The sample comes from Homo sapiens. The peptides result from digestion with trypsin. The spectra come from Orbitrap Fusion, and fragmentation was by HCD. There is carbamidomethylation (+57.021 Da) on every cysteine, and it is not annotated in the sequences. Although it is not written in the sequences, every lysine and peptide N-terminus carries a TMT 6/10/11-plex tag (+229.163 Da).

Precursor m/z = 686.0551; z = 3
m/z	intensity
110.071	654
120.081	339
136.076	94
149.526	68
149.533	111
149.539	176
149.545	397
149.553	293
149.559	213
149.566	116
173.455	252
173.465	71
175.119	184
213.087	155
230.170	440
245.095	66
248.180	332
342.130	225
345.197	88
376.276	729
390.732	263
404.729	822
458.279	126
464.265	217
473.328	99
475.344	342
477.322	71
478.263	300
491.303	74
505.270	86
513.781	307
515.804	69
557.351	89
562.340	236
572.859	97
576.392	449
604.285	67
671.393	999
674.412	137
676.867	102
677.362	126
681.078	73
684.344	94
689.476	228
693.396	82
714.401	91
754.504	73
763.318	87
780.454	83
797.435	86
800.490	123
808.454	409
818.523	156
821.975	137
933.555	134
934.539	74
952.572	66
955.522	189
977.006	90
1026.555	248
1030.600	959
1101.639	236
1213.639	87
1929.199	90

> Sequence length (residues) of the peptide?
It contains 14 residues.

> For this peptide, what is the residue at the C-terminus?
It is lysine (K).

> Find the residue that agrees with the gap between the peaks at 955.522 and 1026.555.
The distance between the peaks is 71.033, which fits the residue mass of alanine (A), 71.037.

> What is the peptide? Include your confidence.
{"LDVNHFAPDELTVK": "near certain"}

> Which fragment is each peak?
376.276 y1 +K, 475.344 y2 +V, 576.392 y3 +T, 689.476 y4 +L, 818.523 y5 +E, 933.555 y6 +D, 1030.600 y7 +P, 515.804 y7(2+), 1101.639 y8 +A, 458.279 b2 +LD, 557.351 b3 +V, 671.393 b4 +N, 808.454 b5 +H, 404.729 b5(2+), 955.522 b6 +F, 478.263 b6(2+), 1026.555 b7 +A, 513.781 b7(2+), 684.344 b10(2+) +PDE, 505.270 b7-NH3(2+), 780.454 a5, 213.087 int. PD, 342.130 int. PDE, 110.071 H immonium, 120.081 F immonium, 230.170 cleaved tag

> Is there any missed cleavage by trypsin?
None were missed.

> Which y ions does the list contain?
y1, y2, y3, y4, y5, y6, y7 and y8.

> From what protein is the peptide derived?
Heat shock protein beta-1 (HSPB1, P04792), residues 99 to 112.

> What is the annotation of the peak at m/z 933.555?
mz=933.555; ion=y6; description=the last 6 residues (DELTVK), charge 1+